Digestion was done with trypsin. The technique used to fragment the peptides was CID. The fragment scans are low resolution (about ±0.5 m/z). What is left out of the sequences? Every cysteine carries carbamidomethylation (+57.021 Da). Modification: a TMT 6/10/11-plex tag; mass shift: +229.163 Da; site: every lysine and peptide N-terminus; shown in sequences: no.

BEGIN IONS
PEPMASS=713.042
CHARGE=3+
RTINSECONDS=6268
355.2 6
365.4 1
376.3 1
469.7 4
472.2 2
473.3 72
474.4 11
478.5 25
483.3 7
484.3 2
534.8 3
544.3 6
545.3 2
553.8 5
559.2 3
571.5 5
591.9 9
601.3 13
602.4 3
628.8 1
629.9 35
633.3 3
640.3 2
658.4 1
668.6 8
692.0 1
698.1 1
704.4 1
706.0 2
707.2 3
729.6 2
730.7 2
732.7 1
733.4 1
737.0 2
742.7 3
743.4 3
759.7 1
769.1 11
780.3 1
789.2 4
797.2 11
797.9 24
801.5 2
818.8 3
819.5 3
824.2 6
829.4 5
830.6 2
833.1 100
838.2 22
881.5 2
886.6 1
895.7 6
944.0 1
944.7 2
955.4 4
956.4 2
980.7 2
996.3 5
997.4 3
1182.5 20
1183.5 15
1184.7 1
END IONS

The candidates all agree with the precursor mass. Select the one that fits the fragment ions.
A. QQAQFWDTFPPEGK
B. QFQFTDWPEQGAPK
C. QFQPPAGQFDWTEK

Pick B, QFQFTDWPEQGAPK. Ion types: b and y; matched: 1 for A, 15 for B and 7 for C.

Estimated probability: 0.99
Peak assignments:
ion	m/z
y2	473.3
y2 M+1	474.4
y7^2	478.5
y3	544.3
y3 M+1	545.3
y8^2	571.5
b7^2	591.9
y4	601.3
y4 M+1	602.4
b3	633.3
b10^2	769.1
b11^2	797.2
b12^2	833.1
y7	955.4
y7 M+1	956.4
b6	996.3
b6 M+1	997.4
b7	1182.5
b7 M+1	1183.5